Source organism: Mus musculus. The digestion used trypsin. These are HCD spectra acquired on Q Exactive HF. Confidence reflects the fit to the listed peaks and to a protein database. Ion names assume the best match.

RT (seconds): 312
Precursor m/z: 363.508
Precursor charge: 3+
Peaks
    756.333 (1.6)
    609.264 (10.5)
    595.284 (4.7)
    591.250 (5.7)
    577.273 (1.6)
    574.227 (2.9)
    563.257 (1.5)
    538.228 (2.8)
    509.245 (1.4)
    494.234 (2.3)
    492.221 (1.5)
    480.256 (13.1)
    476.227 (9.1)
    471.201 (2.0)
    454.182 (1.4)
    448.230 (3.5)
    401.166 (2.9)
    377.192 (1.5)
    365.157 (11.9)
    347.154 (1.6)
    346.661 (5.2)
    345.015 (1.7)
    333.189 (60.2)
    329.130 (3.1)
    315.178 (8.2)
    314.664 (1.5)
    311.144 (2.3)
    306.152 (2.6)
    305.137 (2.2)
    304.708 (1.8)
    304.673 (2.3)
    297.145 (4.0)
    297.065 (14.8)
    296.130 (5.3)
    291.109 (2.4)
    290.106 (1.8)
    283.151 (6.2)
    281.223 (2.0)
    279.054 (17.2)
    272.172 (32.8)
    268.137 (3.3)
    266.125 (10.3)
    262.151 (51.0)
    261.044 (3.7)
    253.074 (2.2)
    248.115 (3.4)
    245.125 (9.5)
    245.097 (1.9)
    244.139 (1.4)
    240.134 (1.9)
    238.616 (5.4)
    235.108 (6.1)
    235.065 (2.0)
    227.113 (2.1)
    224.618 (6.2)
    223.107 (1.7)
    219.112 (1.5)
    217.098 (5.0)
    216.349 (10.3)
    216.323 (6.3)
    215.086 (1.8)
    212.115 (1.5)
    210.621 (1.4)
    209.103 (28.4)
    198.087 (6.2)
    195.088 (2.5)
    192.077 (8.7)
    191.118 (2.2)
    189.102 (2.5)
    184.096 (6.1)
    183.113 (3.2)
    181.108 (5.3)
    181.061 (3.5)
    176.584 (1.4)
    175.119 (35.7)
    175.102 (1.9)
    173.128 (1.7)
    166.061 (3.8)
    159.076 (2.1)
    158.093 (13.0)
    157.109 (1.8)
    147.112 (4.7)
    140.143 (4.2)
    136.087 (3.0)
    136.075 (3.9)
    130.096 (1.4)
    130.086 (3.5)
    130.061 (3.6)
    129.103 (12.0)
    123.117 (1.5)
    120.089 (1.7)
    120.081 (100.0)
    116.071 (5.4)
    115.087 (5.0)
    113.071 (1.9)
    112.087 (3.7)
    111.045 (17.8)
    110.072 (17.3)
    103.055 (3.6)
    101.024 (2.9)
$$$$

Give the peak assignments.
175.119 = y1, 262.151 = y2, 333.189 = y3, 480.256 = y4, 595.284 = y5, 509.245 = y8++, 209.103 = b2, 266.125 = b3, 494.234 = b4, 609.264 = b5, 305.137 = b5++, 756.333 = b6, 157.109 = y1-H2O, 158.093 = y1-NH3, 244.139 = y2-H2O, 245.125 = y2-NH3, 315.178 = y3-H2O, 577.273 = y5-H2O, 248.115 = b3-H2O, 476.227 = b4-H2O, 238.616 = b4-H2O++, 591.250 = b5-H2O, 296.130 = b5-H2O++, 181.108 = a2, 159.076 = internal AS, 191.118 = internal FA-CO, 195.088 = internal HG, 219.112 = internal FA, 401.166 = internal GK(+100.02)D, 538.228 = internal HGK(+100.02)D, 110.072 = immonium H, 112.087 = immonium R-NH3, 120.081 = immonium F

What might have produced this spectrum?
AHGK(+100.02)DFASR (strong, 90%)

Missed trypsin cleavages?
No missed cleavages.

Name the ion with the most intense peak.
The ion immonium F accounts for m/z 120.081: the immonium ion of phenylalanine.

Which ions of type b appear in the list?
b2, b3, b4, b5 and b6.

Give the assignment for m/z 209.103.
For m/z 209.103, the assignment is b2: the first 2 residues (AH), charge 1+.